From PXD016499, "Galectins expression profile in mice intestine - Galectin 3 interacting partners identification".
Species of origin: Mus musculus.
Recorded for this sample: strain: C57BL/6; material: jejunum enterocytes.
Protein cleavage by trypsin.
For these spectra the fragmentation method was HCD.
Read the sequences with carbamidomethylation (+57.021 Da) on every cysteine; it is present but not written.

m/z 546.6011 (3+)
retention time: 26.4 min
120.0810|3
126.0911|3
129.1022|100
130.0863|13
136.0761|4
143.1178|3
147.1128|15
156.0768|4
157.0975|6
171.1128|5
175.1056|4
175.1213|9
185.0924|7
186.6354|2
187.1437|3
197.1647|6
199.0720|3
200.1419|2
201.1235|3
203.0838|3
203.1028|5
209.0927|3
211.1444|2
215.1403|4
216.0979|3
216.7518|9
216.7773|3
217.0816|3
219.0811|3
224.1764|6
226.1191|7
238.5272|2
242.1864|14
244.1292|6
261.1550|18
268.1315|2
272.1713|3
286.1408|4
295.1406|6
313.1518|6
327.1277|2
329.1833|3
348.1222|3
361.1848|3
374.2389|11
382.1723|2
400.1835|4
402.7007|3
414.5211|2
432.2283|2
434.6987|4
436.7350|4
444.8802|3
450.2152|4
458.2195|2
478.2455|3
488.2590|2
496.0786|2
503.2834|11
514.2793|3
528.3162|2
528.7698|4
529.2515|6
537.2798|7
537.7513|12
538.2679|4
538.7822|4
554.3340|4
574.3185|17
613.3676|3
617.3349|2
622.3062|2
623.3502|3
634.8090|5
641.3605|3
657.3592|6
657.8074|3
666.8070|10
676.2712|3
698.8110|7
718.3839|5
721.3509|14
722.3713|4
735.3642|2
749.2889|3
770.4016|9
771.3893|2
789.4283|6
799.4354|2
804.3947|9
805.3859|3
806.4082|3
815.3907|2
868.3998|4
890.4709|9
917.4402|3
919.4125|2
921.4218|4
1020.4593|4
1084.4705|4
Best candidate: KLPSQSEM[+15.9949]M[+15.9949]AEINK
Reliability: confident, 99%
Backbone bonds with an ion: 10 of 13 | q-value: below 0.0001 | Protein match: Flavin-containing monooxygenase 5 (Fmo5, P97872) | Protein's organism: Mus musculus | Order taken from the database: K1-L2, P3-Q5
Fragment ions: [(129.1022, "y1-18"), (130.0863, "y1-17"), (147.1128, "y1"), (224.1764, "b2-18"), (242.1864, "b2"), (244.1292, "y2-17"), (261.1550, "y2"), (295.1406, "internal PSQ-18"), (313.1518, "internal PSQ"), (329.1833, "y6-64^2+"), (348.1222, "internal M[+15.9949]AE"), (361.1848, "y6^2+"), (374.2389, "y3"), (400.1835, "internal PSQS"), (402.7007, "y7-64^2+"), (434.6987, "y7^2+"), (450.2152, "b8-18^2+"), (503.2834, "y4"), (554.3340, "b5"), (574.3185, "y5"), (613.3676, "a6"), (623.3502, "b6-18"), (641.3605, "b6"), (657.3592, "y6-64"), (666.8070, "y12-64^2+"), (698.8110, "y12^2+"), (721.3509, "y6"), (770.4016, "b7"), (804.3947, "y7-64"), (868.3998, "y7"), (917.4402, "b8"), (1084.4705, "y9")]